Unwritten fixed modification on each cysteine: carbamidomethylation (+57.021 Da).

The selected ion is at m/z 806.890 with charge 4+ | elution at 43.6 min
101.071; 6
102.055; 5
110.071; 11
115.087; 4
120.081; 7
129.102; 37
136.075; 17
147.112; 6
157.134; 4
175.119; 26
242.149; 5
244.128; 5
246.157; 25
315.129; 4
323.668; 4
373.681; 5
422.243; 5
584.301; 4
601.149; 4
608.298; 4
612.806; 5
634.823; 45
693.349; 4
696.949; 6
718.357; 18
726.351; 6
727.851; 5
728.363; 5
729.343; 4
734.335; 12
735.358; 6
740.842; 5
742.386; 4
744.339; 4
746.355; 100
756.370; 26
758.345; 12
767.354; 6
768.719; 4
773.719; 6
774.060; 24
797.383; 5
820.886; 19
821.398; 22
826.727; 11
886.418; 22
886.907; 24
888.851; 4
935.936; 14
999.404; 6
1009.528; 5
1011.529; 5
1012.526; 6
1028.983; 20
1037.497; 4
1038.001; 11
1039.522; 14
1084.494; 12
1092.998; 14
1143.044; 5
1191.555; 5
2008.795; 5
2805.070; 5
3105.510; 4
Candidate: RPQYSNPPVQGEVMEGADNQGAGEQGRPVR with an M+1 precursor
Estimated confidence: strong, 90%
Lower-ranked matches: none in contention
Molecular formula: C133H211N45O47S
Source protein: Y-box-binding protein 1 (YBX1, P67809)
Position in protein: 205-234
Organism: Homo sapiens
Observed mass: 3223.531 Da (M+1 peak)
Marked peaks: 175.119 -> y1, 634.823 -> y12++, 727.851 -> y14++, 756.370 -> y15++, 820.886 -> y16++, 886.418 -> y17++, 935.936 -> y18++, 1028.983 -> y20++, 1092.998 -> y21++, 826.727 -> y24+++, 746.355 -> b6, 373.681 -> b6++, 1039.522 -> b9, 584.301 -> b10++, 612.806 -> b11++, 1009.528 -> y10-NH3, 1084.494 -> y21-NH3++, 729.343 -> b6-NH3, 718.357 -> b13-NH3++, 1011.529 -> a9, 315.129 -> int QGE, 608.298 -> int PPVQGE, 101.071 -> Q immonium, 102.055 -> E immonium, 136.075 -> Y immonium, 1012.526 -> a9 M+1

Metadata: Organism(s): Homo sapiens. Digestion enzyme: trypsin. Which fragmentation method? HCD.